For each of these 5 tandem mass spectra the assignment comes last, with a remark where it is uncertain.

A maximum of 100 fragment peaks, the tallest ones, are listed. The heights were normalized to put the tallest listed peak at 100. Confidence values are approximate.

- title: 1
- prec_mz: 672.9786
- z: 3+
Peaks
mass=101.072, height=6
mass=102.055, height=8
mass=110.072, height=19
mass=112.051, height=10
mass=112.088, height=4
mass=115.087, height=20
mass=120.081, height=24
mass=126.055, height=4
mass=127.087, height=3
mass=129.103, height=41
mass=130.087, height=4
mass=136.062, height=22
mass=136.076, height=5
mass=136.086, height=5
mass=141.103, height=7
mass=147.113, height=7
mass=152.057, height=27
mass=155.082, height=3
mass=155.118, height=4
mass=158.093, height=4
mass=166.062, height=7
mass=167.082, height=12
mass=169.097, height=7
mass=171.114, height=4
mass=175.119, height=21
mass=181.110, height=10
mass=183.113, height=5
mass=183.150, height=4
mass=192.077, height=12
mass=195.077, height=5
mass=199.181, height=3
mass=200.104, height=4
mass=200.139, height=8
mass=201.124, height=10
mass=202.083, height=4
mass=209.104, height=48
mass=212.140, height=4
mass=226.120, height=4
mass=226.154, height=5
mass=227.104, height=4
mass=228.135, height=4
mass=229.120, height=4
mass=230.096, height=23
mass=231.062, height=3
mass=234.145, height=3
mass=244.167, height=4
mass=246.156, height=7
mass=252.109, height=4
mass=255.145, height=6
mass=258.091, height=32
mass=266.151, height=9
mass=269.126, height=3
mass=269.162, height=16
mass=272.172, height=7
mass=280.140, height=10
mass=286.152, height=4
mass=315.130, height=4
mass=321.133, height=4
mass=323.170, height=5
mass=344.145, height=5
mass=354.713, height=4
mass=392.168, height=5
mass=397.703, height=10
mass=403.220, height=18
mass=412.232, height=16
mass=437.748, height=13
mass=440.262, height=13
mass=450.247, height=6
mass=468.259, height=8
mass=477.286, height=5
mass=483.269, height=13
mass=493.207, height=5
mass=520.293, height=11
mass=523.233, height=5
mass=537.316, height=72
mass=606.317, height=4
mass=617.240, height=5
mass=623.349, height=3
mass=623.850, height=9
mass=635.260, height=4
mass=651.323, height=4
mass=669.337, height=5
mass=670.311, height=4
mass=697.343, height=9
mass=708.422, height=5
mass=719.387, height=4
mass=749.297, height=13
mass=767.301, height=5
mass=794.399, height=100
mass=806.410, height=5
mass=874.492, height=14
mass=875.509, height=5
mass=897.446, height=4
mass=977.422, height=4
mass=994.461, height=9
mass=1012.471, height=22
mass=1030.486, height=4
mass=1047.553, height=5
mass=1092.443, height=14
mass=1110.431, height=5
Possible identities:
1. ERS[+79.9663]LSNIDDIPC[+57.0215]PPAPR - more likely than not
2. ERSLS[+79.9663]NIDDIPC[+57.0215]PPAPR - less likely
The peaks do not settle the modification site.
Protein match: Ubiquitin conjugation factor E4 (NCU03357, V5IN07) | Taxon: Neurospora crassa | Observed mass: 2015.914 Da
Fragment annotation, taking the likeliest candidate: 102.055 a1, 112.088 immonium R-NH3, 158.093 y1-NH3, 175.119 y1, 255.145 y2-NH3, 266.151 int(PPA), 269.126 b2-NH3, 269.162 y5(2+), 272.172 y2, 286.152 b2, 344.145 int(IDD), 397.703 y7(2+), 440.262 y4, 468.259 b4-H3PO4, 520.293 y5-NH3, 523.233 int(PC[+57.0215]PPA), 537.316 y5, 635.260 b5-H2O, 669.337 b6-H3PO4, 697.343 y6, 749.297 b6-H2O, 767.301 b6, 794.399 y7, 897.446 b8-H3PO4, 977.422 b8-H2O, 1012.471 b9-H3PO4, 1092.443 b9-H2O

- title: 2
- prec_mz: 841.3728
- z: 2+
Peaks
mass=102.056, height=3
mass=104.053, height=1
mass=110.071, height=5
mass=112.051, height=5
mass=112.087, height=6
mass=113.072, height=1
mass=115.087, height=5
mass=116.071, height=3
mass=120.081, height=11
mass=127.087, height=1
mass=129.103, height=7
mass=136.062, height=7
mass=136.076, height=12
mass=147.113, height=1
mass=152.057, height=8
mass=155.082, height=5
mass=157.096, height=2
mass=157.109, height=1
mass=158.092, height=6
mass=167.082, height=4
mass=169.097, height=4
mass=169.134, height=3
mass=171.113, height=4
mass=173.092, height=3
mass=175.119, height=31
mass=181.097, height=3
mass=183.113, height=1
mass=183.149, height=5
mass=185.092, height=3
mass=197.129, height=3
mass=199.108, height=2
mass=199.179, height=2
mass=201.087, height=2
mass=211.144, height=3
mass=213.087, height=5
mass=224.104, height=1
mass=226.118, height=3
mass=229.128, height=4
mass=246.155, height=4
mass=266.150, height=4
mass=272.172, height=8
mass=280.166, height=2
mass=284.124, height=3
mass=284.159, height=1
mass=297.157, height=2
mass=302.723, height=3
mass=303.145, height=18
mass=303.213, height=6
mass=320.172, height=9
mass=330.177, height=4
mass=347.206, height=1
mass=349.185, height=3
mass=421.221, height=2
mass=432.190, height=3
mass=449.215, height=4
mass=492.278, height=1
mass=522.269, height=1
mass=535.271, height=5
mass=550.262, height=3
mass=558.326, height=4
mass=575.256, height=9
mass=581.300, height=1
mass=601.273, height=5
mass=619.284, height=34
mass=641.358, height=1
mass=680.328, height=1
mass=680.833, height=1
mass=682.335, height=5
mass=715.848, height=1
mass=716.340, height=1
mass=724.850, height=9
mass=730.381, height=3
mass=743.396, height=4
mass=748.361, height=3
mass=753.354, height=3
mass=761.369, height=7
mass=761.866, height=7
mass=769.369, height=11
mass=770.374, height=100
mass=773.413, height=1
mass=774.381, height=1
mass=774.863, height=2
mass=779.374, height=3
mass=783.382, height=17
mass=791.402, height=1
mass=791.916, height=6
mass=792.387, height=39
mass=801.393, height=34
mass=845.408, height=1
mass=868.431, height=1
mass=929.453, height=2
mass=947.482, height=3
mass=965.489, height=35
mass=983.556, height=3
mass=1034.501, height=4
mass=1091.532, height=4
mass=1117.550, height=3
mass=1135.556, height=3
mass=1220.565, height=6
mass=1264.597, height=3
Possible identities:
1. YRETS[+79.9663]PVSFGMTAR - almost certain
Theoretical neutral mass: 1680.7331 Da | Cleavages seen: 11 of 13 | Protein match: Ribosome biogenesis protein Kri1 (NCU06409, Q7RWE9) | Taxon: Neurospora crassa | Observed mass: 1680.731 Da
Fragment annotation: 102.056 immonium E, 104.053 immonium M, 112.087 immonium R-NH3, 120.081 immonium F, 136.076 immonium Y, 157.109 y1-H2O, 158.092 y1-NH3, 175.119 y1, 229.128 y2-NH3, 246.155 y2, 266.150 int(PVS-H2O), 284.159 int(PVS), 303.145 b2-NH3, 320.172 b2, 330.177 y3-NH3, 347.206 y3, 421.221 a3, 432.190 b3-NH3, 449.215 b3, 522.269 a4, 535.271 y5, 550.262 b4, 619.284 b5-H3PO4, 682.335 y6, 716.340 b6-H3PO4, 769.369 y7, 792.387 precursor-H3PO4(2+), 868.431 y8, 947.482 y9-H2O, 965.489 y9, 1034.501 y10-H3PO4, 1135.556 y11-H3PO4, 1264.597 y12-H3PO4

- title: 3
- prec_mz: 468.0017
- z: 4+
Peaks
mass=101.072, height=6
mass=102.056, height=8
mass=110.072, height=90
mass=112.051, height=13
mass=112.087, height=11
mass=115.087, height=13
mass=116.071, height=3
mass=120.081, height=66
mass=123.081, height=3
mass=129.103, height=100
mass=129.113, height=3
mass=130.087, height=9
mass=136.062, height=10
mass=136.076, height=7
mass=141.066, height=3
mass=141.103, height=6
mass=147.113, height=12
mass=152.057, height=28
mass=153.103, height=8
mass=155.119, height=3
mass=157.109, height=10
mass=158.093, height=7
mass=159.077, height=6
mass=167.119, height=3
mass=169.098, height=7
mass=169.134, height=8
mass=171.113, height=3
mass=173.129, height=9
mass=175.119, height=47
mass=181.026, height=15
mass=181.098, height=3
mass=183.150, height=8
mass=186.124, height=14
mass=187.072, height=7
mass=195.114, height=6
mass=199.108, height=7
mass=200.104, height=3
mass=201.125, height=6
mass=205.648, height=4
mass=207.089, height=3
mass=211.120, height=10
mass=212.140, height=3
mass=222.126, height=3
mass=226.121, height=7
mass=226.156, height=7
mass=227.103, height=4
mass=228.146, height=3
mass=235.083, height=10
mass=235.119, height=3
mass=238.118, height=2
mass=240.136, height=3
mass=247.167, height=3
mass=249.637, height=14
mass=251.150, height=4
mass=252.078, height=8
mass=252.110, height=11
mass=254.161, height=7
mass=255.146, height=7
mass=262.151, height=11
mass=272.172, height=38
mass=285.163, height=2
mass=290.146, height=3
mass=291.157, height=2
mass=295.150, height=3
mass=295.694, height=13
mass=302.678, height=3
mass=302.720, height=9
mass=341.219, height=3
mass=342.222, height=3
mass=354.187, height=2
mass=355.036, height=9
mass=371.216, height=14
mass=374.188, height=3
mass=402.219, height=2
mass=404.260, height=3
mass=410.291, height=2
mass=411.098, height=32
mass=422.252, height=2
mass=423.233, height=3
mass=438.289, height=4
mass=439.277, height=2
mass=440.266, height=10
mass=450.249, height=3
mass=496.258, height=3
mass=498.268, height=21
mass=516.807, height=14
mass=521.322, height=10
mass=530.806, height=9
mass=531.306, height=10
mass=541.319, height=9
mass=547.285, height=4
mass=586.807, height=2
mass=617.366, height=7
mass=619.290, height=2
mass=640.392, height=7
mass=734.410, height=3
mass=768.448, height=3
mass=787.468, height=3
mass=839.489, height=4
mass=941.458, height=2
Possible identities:
1. ARPIT[+79.9663]PTNVAQVHTKR - highly likely
Theoretical neutral mass: 1867.9782 Da | Cleavages seen: 9 of 15 | Protein match: Uncharacterized protein (NCU02120, Q7SCY4) | Taxon: Neurospora crassa | Observed mass: 1867.978 Da
Fragment annotation: 101.072 immonium Q, 110.072 immonium H, 112.087 immonium R-NH3, 129.113 immonium R, 157.109 y1-H2O, 158.093 y1-NH3, 175.119 y1, 211.120 b2-NH3, 228.146 b2, 404.260 y3, 410.291 a4, 438.289 b4, 521.322 b5-H3PO4, 541.319 y4, 619.290 b5, 640.392 y5, 768.448 y6, 839.489 y7

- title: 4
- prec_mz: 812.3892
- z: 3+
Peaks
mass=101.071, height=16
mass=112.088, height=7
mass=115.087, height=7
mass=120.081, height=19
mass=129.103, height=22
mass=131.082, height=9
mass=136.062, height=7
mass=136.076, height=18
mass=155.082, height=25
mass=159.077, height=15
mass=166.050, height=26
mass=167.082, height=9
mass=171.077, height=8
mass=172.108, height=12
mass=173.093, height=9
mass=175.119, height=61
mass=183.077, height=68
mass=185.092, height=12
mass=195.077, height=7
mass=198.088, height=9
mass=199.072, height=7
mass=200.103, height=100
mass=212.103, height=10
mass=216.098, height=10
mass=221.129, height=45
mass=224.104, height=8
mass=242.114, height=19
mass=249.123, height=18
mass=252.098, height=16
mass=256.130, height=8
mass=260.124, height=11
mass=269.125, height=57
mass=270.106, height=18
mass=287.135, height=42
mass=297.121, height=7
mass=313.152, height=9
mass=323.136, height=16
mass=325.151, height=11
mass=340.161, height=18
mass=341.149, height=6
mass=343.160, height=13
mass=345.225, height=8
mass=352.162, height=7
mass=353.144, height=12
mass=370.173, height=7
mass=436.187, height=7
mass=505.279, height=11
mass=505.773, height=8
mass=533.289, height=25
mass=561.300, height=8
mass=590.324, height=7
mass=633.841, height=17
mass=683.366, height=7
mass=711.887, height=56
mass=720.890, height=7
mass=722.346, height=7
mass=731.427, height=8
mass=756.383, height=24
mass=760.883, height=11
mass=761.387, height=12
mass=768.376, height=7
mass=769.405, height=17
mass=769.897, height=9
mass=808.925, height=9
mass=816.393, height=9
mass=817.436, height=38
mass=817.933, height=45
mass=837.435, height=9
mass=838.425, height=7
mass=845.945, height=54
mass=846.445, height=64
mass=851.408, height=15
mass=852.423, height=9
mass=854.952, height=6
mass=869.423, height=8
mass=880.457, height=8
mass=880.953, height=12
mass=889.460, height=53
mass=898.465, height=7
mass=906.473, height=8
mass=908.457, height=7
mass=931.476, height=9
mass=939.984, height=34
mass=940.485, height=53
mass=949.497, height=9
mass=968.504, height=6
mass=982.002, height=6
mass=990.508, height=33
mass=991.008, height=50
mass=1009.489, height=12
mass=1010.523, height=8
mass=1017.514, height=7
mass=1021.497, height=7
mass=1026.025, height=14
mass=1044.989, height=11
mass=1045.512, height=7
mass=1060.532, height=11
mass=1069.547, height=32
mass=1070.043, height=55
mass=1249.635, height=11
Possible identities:
1. AQSATTSGPNGVSGLPRPGS[+79.9663]GMGLR - highly likely
Theoretical neutral mass: 2434.1424 Da | Cleavages seen: 5 of 24 | Protein match: Myosin chain-like-1 protein (mcl-1, Q1K6U1) | Taxon: Neurospora crassa | Observed mass: 2434.146 Da
Fragment annotation: 101.071 immonium Q, 112.088 immonium R-NH3, 131.082 int(SA-CO), 155.082 int(GP), 159.077 int(SA), 172.108 a2, 173.093 int(AT), 175.119 y1, 183.077 b2-NH3, 198.088 int(QS-H2O), 200.103 b2, 212.103 int(PN), 216.098 int(QS), 224.104 int(SGP-H2O), 242.114 int(SGP), 260.124 int(SAT), 269.125 b3-H2O, 270.106 b3-NH3, 287.135 b3, 340.161 b4-H2O, 341.149 b4-NH3, 343.160 int(TSGP), 345.225 y3, 533.289 y5, 590.324 y12-H3PO4(2+), 633.841 y13-H3PO4(2+), 711.887 y15-H3PO4(2+), 756.383 y8-H3PO4, 817.436 y17-H3PO4(2+), 817.933 y17-H3PO4(2+) M+1, 845.945 y18-H3PO4(2+), 846.445 y18-H3PO4(2+) M+1, 889.460 y19-H3PO4(2+), 939.984 y20-H3PO4(2+), 940.485 y20-H3PO4(2+) M+1, 990.508 y21-H3PO4(2+), 991.008 y21-H3PO4(2+) M+1, 1026.025 y22-H3PO4(2+), 1069.547 y23-H3PO4(2+), 1070.043 y23-H3PO4(2+) M+1

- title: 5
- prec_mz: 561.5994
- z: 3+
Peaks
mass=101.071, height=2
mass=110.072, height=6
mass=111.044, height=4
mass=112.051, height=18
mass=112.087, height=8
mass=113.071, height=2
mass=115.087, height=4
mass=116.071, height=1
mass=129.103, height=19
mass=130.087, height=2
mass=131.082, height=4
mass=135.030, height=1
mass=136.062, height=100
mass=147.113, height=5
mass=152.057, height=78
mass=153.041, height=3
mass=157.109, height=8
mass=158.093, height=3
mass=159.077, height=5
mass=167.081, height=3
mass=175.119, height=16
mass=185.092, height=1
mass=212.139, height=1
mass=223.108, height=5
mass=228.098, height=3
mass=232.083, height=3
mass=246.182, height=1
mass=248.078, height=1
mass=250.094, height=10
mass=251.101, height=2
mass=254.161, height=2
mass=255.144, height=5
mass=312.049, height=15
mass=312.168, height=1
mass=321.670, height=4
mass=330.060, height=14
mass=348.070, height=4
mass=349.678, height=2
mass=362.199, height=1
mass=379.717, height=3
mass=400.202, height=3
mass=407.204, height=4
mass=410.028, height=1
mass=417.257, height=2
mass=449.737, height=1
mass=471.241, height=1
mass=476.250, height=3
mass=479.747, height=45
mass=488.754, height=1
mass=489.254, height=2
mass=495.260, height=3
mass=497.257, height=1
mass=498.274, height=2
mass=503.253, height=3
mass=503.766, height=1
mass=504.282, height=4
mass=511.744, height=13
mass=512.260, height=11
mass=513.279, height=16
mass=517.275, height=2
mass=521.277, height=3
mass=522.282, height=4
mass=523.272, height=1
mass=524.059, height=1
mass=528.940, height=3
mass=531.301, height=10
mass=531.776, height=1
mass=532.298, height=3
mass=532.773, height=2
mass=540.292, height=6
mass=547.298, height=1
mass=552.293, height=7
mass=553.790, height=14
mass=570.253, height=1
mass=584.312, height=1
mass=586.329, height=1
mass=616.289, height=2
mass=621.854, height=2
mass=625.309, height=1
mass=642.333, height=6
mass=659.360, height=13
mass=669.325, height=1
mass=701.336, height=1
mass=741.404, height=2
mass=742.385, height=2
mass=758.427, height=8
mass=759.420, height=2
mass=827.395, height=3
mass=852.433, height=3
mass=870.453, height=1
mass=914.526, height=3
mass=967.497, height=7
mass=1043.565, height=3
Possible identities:
1. TGS[+79.9663]DAKEGVVQNNKR - almost certain
Theoretical neutral mass: 1681.7785 Da | Cleavages seen: 10 of 14 | Protein match: RRM domain-containing protein (NCU00707, Q7SET9) | Taxon: Neurospora crassa | Observed mass: 1681.776 Da
Fragment annotation: 101.071 immonium Q, 112.087 immonium R-NH3, 131.082 a2, 157.109 y1-H2O, 158.093 y1-NH3, 159.077 b2, 175.119 y1, 228.098 b3-H3PO4, 321.670 y5-NH3(2+), 379.717 y6(2+), 417.257 y3, 513.279 y9-H2O(2+), 522.282 y9(2+), 528.940 precursor-H3PO4(3+), 531.301 y4, 586.329 y10(2+), 621.854 y11(2+), 642.333 y5-NH3, 659.360 y5, 741.404 y6-NH3, 742.385 y14-H3PO4(2+), 758.427 y6, 827.395 b9-H3PO4, 914.526 y8, 1043.565 y9

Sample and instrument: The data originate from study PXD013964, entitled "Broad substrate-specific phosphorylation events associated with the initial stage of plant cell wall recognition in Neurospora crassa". The sample comes from Neurospora crassa. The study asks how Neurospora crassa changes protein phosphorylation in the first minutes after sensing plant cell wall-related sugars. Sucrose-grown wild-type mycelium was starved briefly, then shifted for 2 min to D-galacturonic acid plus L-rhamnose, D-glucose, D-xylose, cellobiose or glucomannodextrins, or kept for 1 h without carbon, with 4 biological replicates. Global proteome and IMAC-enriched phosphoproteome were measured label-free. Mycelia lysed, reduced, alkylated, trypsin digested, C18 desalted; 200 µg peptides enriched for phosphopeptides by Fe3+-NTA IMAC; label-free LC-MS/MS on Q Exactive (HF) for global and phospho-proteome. enzyme=trypsin.